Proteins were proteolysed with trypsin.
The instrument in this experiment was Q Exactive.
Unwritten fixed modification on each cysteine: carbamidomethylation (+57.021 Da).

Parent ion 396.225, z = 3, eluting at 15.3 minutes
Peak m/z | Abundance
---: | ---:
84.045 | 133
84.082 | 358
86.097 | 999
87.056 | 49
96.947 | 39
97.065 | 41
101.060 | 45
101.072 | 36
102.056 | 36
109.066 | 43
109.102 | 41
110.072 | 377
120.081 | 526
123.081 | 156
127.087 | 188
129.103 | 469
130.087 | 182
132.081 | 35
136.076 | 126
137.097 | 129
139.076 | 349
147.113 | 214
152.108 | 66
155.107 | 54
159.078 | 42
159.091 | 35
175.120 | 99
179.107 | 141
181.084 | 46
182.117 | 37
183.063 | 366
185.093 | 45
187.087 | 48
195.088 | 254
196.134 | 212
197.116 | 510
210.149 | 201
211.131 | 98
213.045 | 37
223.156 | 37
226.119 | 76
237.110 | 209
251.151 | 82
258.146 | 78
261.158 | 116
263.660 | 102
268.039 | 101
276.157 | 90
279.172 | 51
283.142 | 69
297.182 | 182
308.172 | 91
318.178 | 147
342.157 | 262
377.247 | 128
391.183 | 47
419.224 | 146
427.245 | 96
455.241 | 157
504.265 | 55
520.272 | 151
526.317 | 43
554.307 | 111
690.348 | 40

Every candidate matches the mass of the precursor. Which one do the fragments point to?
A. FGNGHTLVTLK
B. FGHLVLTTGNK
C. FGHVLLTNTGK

(B)
In terms of matched b and y ions, the counts are 1 for A, 8 for B and 5 for C.

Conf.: very strong
Fragment annotation: y1 at 147.113 | y2 at 261.158 | y3 at 318.178 | y4 at 419.224 | y5 at 520.272 | b3 at 342.157 | b4 at 455.241 | b5 at 554.307 | y1-H2O at 129.103 | y1-NH3 at 130.087 | b2-H2O at 187.087 | a4 at 427.245 | a5 at 526.317 | internal GHL at 308.172 | immonium K-NH3 at 84.082 | immonium L/I at 86.097 | immonium N at 87.056 | immonium H at 110.072 | immonium F at 120.081